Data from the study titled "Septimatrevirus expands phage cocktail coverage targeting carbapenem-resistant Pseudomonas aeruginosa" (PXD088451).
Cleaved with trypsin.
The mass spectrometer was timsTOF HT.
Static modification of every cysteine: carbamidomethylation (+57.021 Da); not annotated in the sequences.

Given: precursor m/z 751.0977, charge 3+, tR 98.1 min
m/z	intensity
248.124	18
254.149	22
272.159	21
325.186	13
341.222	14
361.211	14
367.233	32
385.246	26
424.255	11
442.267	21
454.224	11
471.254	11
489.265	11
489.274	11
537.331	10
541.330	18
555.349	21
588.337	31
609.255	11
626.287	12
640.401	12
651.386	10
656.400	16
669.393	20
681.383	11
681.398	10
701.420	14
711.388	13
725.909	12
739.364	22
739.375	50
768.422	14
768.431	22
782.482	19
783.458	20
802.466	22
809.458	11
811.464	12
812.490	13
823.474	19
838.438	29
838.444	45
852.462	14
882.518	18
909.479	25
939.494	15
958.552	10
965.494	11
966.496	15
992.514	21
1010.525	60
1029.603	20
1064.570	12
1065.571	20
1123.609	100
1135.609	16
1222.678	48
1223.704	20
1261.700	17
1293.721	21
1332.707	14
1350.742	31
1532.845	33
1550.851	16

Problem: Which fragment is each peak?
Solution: 248.124 [y2 +TQ], 361.211 [y3 +L], 489.265 [y4 +Q], 588.337 [y5 +V], 701.420 [y6 +I], 802.466 [y7 +T], 958.552 [y9 +GV], 1029.603 [y10 +A], 272.159 [b3 +AIS], 385.246 [b4 +L], 681.398 [b7 +PAQ], 768.422 [b8 +S], 1010.525 [b11 +AGN], 1123.609 [b12 +L], 1222.678 [b13 +V], 1293.721 [b14 +A], 1350.742 [b15 +G], 1550.851 [b17 +VT], 471.254 [y4-18], 254.149 [b3-18], 367.233 [b4-18], 992.514 [b11-18], 1332.707 [b15-18], 1532.845 [b17-18], 442.267 [TIVQ internal]

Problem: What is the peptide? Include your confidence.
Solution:
* AISLPAQSAGNLVAGVTIVQLTQ 99%

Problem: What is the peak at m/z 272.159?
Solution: That's b3 at m/z 272.159, in other words the first 3 residues (AIS), charge 1+.

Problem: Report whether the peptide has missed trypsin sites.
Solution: None.

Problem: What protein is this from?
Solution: Virion protein (A0A6M4B7P5, Pseudomonas phage), residues 189 to 211.